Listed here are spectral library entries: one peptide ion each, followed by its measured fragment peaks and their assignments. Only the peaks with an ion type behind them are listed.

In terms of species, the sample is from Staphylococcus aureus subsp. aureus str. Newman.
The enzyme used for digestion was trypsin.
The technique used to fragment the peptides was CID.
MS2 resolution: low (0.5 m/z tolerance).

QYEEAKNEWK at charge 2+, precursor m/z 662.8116
m/z 333.16 y 5 ann y(2)
m/z 576.18 y 3 ann y(4)
m/z 653.92 y 100 ann parent-H2O²⁺
m/z 775.34 y 3 ann y(6)
m/z 974.47 y 3 ann b(8)-H2O
m/z 975.48 y 3 ann b(8)-NH3
m/z 992.57 y 3 ann b(8)
m/z 1033.56 y 3 ann y(8)
Estimated probability: 0.99

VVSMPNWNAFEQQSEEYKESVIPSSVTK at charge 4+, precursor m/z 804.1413
m/z 309.92 y 9 ann y(6)²⁺
m/z 366.21 y 6 ann y(7)²⁺
m/z 618.35 y 100 ann y(6)
m/z 619.32 y 7 ann y(6)+i
m/z 731.42 y 31 ann y(7)
m/z 732.46 y 14 ann y(7)+i
m/z 739.24 y 26 ann y(19)³⁺
m/z 762.94 y 6 ann y(20)³⁺
m/z 789.60 y 22 ann y(14)-H2O²⁺
m/z 830.57 y 17 ann y(8)
m/z 841.92 y 9 ann y(15)²⁺
m/z 906.27 y 10 ann y(16)²⁺
m/z 933.29 y 39 ann y(24)³⁺
m/z 970.12 y 12 ann y(17)²⁺
m/z 999.54 y 8 ann b(9)
m/z 1006.10 y 33 ann y(26)³⁺
m/z 1034.71 y 17 ann y(18)²⁺
m/z 1039.10 y 5 ann y(27)³⁺
m/z 1108.45 y 14 ann y(19)²⁺
m/z 1149.20 y 15 ann b(19)²⁺
m/z 1183.72 y 54 ann b(20)-H2O²⁺
m/z 1192.69 y 20 ann b(20)²⁺
m/z 1242.42 y 41 ann b(21)²⁺
m/z 1299.00 y 11 ann b(22)²⁺
Estimated probability: 0.99

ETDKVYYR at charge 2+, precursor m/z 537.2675
m/z 472.85 y 3 ann y(7)²⁺
m/z 501.30 y 11 ann y(3)
m/z 502.34 y 1 ann y(3)+i
m/z 528.34 y 100 ann parent-H2O²⁺
m/z 555.37 y 4 ann b(5)-H2O
m/z 600.41 y 8 ann y(4)
Estimated probability: 0.99

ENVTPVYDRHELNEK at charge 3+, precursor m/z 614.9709
m/z 325.19 y 3 ann b(3)-H2O
m/z 426.24 y 15 ann b(4)-H2O
m/z 463.40 y 2 ann y(7)²⁺
m/z 467.42 y 3 ann y(11)³⁺
m/z 501.07 y 6 ann y(12)³⁺
m/z 534.12 y 2 ann y(13)³⁺
m/z 602.40 y 7 ann y(9)²⁺
m/z 700.59 y 100 ann y(11)²⁺
m/z 751.12 y 26 ann y(12)²⁺
m/z 800.67 y 9 ann y(13)²⁺
Estimated probability: 0.99